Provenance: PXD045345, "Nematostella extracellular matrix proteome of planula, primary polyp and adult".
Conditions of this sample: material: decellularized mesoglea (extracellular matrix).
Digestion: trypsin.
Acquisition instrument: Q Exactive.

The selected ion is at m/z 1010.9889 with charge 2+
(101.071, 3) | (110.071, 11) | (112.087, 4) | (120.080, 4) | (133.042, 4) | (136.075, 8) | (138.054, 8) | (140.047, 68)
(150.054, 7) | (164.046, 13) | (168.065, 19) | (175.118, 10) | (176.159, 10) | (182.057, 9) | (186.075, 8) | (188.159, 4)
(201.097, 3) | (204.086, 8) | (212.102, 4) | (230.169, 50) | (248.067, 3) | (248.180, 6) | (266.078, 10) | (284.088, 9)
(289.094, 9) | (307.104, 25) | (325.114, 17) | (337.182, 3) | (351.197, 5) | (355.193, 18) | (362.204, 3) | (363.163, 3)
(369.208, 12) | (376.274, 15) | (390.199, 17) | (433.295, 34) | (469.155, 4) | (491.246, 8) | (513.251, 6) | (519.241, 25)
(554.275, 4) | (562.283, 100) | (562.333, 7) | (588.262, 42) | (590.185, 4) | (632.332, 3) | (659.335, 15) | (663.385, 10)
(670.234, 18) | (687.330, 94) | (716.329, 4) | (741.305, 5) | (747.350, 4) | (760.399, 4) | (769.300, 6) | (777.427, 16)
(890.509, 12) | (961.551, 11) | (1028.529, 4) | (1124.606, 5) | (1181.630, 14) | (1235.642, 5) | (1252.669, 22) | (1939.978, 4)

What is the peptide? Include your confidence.
[+229.1629]-C[+57.0215]EC[+47.9847]VAGYALNTEGK[+229.1629]
Confidence in the match: 90%

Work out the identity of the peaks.
133.042 → immonium C(cam)
136.075 → immonium Y
230.169 → whole tag
362.204 → a1
363.163 → internal AGYA
376.274 → y1
390.199 → b1
433.295 → y2
491.246 → a2
519.241 → b2
562.333 → y3
663.385 → y4
670.234 → b3
741.305 → a4
760.399 → y5-NH3
769.300 → b4
777.427 → y5
890.509 → y6
961.551 → y7
1124.606 → y8
1181.630 → y9
1235.642 → y10-NH3
1252.669 → y10

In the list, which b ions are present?
b1, b2, b3 and b4.

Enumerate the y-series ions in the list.
y1, y2, y3, y4, y5, y6, y7, y8, y9 and y10.

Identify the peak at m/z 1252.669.
You are looking at y10 at m/z 1252.669, which corresponds to the last 10 residues (AGYALNTEGK), charge 1+.